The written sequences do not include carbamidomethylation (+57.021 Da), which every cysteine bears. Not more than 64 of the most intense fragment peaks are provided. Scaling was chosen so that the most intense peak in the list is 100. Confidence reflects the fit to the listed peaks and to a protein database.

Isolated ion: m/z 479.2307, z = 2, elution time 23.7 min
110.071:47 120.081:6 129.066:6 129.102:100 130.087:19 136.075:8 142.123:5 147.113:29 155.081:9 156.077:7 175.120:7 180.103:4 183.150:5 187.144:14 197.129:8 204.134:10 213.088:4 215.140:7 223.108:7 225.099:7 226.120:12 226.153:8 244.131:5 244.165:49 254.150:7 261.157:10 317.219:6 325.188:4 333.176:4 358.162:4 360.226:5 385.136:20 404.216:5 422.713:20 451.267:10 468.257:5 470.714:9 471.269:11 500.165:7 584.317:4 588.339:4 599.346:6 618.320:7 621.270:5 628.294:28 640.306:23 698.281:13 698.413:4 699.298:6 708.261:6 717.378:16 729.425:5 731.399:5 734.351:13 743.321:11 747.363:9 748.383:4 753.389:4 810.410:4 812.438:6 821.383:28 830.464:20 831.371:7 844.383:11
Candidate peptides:
* LTDPDGDPK	high, 98%
Mods: none | Precursor mass error: +1.8 ppm | Share of listed intensity explained: 40% | Backbone bonds with an ion: 4 of 8 | From protein: SEC14-like lipid-binding 8 (sec14l8, A2BIR0) | Protein positions: 246-254 | Organism: Danio rerio
Assignments: y1-H2O at 129.10, y1-NH3 at 130.09, y1 at 147.11, a2 at 187.14, b2-H2O at 197.13, b2 at 215.14, y2-H2O at 226.15, y2 at 244.17, int. DPDG at 385.14, precursor-NH3++ at 470.71, y6 at 628.29, y7 at 743.32
Likely also present: KLEEVVNK/2 at m/z 479.78, with y2 at 261.16, y3 at 360.23, y5 at 588.34, b6 at 698.41, y6 at 717.38, y7 at 830.46

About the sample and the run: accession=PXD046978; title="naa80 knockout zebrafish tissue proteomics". The sample was sourced from Danio rerio. Recorded for this sample: material: gut; genotype: wild type. Digest: trypsin. Acquired on Orbitrap Exploris 480 with HCD.